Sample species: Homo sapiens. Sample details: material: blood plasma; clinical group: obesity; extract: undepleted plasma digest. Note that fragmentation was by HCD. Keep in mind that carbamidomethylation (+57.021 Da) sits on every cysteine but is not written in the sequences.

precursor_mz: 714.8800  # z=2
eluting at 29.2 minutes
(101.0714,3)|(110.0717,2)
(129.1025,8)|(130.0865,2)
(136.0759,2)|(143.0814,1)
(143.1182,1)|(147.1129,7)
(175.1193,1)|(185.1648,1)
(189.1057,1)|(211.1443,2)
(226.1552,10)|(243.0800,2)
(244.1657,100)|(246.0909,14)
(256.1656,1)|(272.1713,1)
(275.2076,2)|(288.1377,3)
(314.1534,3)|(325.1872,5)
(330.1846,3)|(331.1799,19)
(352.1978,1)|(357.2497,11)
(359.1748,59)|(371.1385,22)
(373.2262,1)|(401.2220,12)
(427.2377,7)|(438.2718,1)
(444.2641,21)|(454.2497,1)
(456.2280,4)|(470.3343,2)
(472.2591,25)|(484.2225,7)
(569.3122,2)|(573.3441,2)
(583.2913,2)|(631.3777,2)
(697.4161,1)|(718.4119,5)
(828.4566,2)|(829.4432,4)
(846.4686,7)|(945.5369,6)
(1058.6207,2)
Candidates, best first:
1. [Gln->pyro-Glu]-QMQLVQSGAEVKK | very high
Formula: C61H105N17O20S | Share of listed intensity explained: 30% | Stretches of unproven order: Q1-M2, G8-V11
Annotation:
472.2591: int(MQLV)
371.1385: b3
357.2497: y3-17
129.1025: y1-18
147.1129: y1
484.2225: b4
846.4686: y8
945.5369: y9
718.4119: y7
829.4432: y8-17
456.2280: a4
101.0714: Q immonium
130.0865: y1-17
243.0800: b2
275.2076: y2
828.4566: y8-18
1058.6207: y10
631.3777: y6
583.2913: b5